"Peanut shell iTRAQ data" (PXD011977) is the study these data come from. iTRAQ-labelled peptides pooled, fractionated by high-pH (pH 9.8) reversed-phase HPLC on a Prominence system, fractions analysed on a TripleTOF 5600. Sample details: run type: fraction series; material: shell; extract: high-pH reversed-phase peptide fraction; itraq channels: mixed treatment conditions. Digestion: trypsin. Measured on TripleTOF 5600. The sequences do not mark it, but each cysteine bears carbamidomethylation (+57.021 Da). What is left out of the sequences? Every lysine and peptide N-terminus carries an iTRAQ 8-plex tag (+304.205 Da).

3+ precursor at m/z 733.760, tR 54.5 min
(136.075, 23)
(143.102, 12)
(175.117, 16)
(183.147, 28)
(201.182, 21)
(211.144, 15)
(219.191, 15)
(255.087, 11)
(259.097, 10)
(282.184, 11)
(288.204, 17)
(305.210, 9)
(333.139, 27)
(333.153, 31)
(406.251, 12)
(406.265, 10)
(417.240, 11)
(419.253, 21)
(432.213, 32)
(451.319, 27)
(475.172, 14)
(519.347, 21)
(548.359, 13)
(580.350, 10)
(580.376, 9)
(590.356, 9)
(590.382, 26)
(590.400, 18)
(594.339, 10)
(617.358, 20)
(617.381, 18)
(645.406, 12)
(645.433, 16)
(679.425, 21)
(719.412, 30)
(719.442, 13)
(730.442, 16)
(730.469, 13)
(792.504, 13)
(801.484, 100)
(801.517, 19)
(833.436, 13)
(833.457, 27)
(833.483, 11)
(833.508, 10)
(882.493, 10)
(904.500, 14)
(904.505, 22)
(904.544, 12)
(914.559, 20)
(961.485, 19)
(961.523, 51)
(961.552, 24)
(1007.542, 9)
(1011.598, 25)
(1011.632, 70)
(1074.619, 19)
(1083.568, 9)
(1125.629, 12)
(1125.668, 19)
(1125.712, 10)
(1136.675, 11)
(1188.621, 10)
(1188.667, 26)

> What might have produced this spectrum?
TLAENAGLNPIAIVTELR
Confidence: 99%

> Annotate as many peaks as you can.
175.117 y(1); 211.144 int(PI); 282.184 int(PIA); 288.204 y(2); 406.265 b(1); 417.240 y(3); 519.347 b(2); 590.382 b(3); 617.358 y(5); 719.412 b(4); 730.442 y(6); 801.484 y(7); 833.457 b(5); 904.505 b(6); 914.559 y(8); 961.523 b(7); 1011.632 y(9); 1074.619 b(8); 1125.668 y(10); 1188.667 b(9)

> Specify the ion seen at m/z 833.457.
The ion b(5) gives the peak at m/z 833.457; it corresponds to the first 5 residues (TLAEN), charge 1+.